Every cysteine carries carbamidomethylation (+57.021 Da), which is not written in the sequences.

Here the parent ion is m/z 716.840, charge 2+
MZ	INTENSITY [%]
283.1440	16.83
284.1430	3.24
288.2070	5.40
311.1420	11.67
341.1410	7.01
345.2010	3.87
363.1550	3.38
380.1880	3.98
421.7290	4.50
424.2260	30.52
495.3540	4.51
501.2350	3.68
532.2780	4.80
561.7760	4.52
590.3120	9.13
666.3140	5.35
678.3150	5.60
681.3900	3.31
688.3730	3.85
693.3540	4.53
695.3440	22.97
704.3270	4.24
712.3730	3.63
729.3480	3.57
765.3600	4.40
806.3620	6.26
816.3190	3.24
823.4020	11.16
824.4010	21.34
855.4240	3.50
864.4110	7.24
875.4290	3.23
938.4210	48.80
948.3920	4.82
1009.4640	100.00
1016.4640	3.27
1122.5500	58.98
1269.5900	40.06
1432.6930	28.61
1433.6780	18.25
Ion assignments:
mz,ion
288.2070,y(2)
532.2780,y(4)
695.3440,y(5)
823.4020,y(6)
938.4210,y(7)
1009.4640,y(8)
1122.5500,y(9)
561.7760,y(9)++
311.1420,b(2)
424.2260,b(3)
678.3150,y(5)-NH3
806.3620,y(6)-NH3
283.1440,a(2)
1432.6930,precursor
Leading candidate: YFLADQYDELR
Confidence: 99%
Modifications: none
Theoretical neutral mass: 1431.6670 Da
Observed mass: 1431.665 Da

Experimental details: Species sampled: Phytophthora nicotianae. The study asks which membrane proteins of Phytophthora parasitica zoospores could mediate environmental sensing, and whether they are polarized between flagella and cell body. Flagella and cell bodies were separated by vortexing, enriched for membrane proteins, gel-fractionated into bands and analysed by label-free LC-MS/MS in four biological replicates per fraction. Recorded for this sample: material: zoospore flagella membrane fraction; time: zoospore stage; medium: V8 liquid medium, then 2% water agar for 7 days, zoospores released in water; extract: membrane-enriched (Mem-PER), SDS-PAGE gel band in-gel tryptic digest. Digestion: trypsin. Data were collected on timsTOF Pro.